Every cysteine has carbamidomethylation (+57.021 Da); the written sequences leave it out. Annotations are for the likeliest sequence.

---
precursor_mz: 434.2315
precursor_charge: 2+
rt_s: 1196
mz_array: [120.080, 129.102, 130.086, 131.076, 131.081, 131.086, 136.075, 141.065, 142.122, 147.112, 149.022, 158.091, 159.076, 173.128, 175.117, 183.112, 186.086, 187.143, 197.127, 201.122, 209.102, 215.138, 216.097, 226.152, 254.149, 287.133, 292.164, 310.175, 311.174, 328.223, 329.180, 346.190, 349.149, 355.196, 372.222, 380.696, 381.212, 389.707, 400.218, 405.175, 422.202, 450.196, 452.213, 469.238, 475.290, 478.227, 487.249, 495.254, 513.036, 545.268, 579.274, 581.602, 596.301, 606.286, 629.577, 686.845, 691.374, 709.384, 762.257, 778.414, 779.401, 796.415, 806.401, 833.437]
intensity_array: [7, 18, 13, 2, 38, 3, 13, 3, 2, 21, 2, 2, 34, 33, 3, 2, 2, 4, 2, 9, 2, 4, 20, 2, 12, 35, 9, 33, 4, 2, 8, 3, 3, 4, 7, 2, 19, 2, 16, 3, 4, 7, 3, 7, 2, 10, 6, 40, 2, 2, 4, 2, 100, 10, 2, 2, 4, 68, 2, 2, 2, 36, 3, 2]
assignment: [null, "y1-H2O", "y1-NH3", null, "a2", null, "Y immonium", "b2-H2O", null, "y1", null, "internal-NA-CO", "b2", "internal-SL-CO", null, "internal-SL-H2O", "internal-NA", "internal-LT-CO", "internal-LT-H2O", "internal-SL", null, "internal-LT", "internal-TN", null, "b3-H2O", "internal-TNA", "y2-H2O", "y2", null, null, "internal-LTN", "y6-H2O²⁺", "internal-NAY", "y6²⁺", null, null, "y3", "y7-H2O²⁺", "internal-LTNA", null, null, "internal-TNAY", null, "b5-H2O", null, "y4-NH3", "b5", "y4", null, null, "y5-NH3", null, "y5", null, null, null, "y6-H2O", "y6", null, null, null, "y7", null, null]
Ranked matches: {"ASLTNAYK": "99%"}
Formula: C38H62N10O13
Precursor mass error: -1.5 ppm
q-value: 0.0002
Source protein: Nucleoporin NUP116/NSP116 (NUP116, Q02630)
Location: 779-786
Precursor neutral mass: 866.448 Da

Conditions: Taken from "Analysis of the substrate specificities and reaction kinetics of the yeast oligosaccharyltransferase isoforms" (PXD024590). Sample: Saccharomyces cerevisiae. Proteins were cut into peptides with trypsin. Precursors were fragmented using HCD; instrument: Q Exactive.